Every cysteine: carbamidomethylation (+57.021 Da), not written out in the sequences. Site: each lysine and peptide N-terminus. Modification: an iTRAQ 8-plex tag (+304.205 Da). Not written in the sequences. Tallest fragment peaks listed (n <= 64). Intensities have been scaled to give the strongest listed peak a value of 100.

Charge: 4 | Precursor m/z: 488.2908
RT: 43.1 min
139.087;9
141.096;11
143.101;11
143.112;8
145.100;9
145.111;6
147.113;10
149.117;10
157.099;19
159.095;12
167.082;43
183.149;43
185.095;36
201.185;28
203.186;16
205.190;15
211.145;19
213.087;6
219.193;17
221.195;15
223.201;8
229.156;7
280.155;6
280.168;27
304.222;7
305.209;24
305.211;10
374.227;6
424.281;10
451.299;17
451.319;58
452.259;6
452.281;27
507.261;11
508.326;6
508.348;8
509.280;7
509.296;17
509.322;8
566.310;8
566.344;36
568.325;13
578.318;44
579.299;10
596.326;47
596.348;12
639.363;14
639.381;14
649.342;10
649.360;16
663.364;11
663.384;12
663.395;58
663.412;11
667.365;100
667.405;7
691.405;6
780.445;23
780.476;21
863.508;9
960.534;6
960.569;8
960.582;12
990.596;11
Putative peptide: FGSAIPIPSLPDK
Confidence: very strong, 99%
Runners-up: nothing close
Mods: only the fixed ones; Molecular formula: C77[13C]14H148N20[15N]2O24; Calculated monoisotopic mass: 1949.1447 Da; Mass error: -5.4 ppm; Cleavages seen: 10 of 12; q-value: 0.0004; Protein: Sorting nexin (SNX9, A0ABI7XMS9); Position in protein: 347-359; Observed mass: 1949.134 Da; Residues the ladder does not order: P6-I7, S9-L10
Peak labels:
667.365,b4
663.395,y3
451.319,y1
596.326,b3
578.318,b3-H2O
183.149,internal IP-CO
566.344,y2
452.281,b1
780.445,b5
211.145,internal IP
509.296,b2
649.360,b4-H2O
990.596,b7
305.211,whole tag
424.281,a1
863.508,y5
960.569,y6
213.087,internal PD

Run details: The material is from Felis catus. Sample details: time: 7 days post-infection. The digesting enzyme was trypsin. The peptides were measured on TripleTOF 5600.